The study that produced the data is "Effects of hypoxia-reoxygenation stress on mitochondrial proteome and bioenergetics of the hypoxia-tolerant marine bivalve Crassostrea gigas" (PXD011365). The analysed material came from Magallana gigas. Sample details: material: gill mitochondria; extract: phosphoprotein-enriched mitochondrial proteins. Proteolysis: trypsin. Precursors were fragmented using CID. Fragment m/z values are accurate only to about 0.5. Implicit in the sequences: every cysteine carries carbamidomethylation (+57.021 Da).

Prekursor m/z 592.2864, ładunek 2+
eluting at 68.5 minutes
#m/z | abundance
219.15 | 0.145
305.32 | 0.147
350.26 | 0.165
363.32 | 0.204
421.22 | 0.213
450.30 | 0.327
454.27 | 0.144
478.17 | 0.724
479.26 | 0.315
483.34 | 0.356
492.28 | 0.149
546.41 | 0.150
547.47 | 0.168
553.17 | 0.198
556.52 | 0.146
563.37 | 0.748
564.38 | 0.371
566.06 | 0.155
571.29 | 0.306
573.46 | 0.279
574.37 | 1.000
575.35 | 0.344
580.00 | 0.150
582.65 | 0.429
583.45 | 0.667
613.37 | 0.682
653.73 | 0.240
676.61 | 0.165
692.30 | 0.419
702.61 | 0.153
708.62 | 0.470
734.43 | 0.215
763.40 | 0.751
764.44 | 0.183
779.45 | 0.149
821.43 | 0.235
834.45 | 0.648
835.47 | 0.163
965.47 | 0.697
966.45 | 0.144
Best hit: FAMAAELSSEK (0.99)
Modified residues: none
Error: -0.7 ppm
Bond coverage: 7 of 10
Protein's organism: Magallana gigas
Marked peaks:
| m/z | ion |
|---|---|
| 219.15 | b2 |
| 350.26 | b3 |
| 363.32 | y3 |
| 421.22 | b4 |
| 450.30 | y4 |
| 483.34 | y9++ |
| 492.28 | b5 |
| 546.41 | y5-NH3 |
| 563.37 | y5 |
| 564.38 | y5 M+1 |
| 583.45 | prec-H2O++ |
| 692.30 | y6 |
| 734.43 | b7 |
| 763.40 | y7 |
| 764.44 | y7 M+1 |
| 821.43 | b8 |
| 834.45 | y8 |
| 835.47 | y8 M+1 |
| 965.47 | y9 |
| 966.45 | y9 M+1 |